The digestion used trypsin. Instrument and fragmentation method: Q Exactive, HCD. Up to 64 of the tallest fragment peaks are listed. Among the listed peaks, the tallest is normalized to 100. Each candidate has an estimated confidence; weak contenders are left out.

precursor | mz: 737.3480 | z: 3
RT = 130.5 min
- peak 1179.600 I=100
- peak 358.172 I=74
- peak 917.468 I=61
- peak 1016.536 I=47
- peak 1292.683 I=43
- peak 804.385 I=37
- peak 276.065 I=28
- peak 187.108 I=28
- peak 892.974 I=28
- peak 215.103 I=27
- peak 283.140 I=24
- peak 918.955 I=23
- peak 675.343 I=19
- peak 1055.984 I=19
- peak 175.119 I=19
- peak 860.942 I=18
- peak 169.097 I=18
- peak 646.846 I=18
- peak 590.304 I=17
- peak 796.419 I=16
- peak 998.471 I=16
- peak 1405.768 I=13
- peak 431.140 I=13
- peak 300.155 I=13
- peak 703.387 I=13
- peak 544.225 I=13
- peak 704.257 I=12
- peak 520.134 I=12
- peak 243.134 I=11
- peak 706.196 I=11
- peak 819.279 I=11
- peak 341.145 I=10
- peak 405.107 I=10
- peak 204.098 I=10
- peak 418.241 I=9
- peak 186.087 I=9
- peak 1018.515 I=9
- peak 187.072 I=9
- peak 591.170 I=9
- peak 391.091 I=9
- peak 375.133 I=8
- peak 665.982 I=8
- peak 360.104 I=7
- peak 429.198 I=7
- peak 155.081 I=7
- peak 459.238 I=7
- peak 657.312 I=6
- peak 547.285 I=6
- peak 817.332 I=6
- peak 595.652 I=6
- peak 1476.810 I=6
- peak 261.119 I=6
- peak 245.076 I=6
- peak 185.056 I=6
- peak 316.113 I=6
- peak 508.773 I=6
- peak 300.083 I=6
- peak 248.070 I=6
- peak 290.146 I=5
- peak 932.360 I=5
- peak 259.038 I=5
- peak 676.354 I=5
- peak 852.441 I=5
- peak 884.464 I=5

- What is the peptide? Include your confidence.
  VDC(cam)DEDALIYVIEQEKDR - 99%

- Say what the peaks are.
  1179.600,y9
917.468,y7
1016.536,y8
1292.683,y10
804.385,y6
276.065,DC(cam) internal
187.108,a2
215.103,b2
675.343,y5
1055.984,y17 2+
175.119,y1
860.942,y14 2+
646.846,y10 2+
590.304,y9 2+
796.419,y13 2+
998.471,y16 2+
1405.768,y11
431.140,DEDA internal
300.155,DAL internal
703.387,y11 2+
520.134,DC(cam)DE internal
243.134,IE internal
405.107,C(cam)DE internal
418.241,y3
187.072,DA internal
391.091,DC(cam)D internal
375.133,b3
665.982,y16 3+
360.104,DED internal
429.198,EDAL internal
459.238,y7 2+
547.285,y4
1476.810,y12
245.076,DE internal
316.113,EDA internal
508.773,y8 2+
248.070,DC(cam)-CO internal
290.146,y2